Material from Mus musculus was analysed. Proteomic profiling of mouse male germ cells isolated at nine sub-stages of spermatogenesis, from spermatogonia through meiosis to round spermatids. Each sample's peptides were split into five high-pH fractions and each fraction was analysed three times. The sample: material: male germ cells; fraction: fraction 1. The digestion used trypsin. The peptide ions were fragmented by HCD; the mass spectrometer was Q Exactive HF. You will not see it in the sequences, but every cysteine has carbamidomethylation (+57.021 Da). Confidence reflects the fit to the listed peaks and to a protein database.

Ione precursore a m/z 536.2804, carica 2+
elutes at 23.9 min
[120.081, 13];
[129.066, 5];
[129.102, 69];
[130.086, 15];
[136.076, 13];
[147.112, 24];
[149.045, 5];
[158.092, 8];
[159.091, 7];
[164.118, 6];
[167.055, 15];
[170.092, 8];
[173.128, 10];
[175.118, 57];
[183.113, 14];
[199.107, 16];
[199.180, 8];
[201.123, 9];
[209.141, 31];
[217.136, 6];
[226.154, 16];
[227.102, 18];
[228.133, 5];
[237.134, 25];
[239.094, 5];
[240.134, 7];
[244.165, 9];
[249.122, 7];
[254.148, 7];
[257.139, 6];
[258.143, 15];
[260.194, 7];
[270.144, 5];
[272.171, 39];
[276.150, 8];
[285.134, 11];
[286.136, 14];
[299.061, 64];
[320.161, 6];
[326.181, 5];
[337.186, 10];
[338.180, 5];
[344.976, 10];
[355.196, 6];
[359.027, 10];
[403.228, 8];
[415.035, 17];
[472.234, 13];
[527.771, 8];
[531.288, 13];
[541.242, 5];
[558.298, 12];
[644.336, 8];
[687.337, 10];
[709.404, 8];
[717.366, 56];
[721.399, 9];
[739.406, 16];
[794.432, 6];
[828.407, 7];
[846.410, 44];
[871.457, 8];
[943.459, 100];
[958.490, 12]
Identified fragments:
ion	m/z
y1	175.118
y3	403.228
y4	531.288
y5	717.366
y6	846.410
y7	943.459
y7^2	472.234
b2	226.154
b3	355.196
y1-NH3	158.092
y4-H2O^2	257.139
b3-H2O	337.186
parent-NH3^2	527.771
PEWQ internal	541.242
imm. W	159.091
Ranking:
* KPEWQVER	almost certain, 99%
Modified residues: none | Chemical formula: C48H74N14O14 | Calculated monoisotopic mass: 1070.5509 Da | Error: -4.3 ppm | Bonds covered: 6 of 7 | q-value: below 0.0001 | Source protein: Probable ATP-dependent RNA helicase DDX10 (Ddx10, Q80Y44) | Protein positions: 43-50 | Species: Mus musculus | Neutral mass: 1070.546 Da | Order not shown by the fragments: V6-E7